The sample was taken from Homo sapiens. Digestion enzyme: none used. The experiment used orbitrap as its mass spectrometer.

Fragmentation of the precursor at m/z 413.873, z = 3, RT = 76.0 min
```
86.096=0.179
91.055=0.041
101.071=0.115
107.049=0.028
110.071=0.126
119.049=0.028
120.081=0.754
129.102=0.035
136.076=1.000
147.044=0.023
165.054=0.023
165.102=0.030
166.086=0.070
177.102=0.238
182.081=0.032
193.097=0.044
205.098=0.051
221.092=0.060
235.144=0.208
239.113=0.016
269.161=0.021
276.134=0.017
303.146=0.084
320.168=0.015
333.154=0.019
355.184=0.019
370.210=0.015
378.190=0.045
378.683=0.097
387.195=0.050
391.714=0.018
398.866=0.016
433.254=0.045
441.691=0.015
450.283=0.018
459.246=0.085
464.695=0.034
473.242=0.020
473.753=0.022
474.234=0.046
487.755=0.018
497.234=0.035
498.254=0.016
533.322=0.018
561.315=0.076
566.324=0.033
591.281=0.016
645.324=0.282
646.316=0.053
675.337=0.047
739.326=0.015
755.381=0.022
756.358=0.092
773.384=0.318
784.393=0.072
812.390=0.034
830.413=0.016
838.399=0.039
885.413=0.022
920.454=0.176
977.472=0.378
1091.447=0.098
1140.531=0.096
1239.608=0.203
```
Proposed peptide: VYGFQWRHF, 99%
Modified residues: none
Elemental formula: C62H78N16O12
Matched intensity: 76%
Measured neutral mass: 1238.597 Da
Peak assignments: 136.076 imm. Y | 120.081 imm. F | 977.472 y7 | 773.384 y5 | 645.324 y4 | 177.102 int(GF-28) | 235.144 a2 | 1239.608 prec | 920.454 y6 | 110.071 imm. H | 101.071 imm. Q | 378.683 y5-17^2+ | 1140.531 y8 | 756.358 y5-17 | 459.246 y3 | 303.146 y2 | 166.086 y1 | 221.092 int(YG) | 205.098 int(GF) | 387.195 y5^2+ | 193.097 int(YG-28) | 333.154 int(GFQ) | 276.134 int(FQ)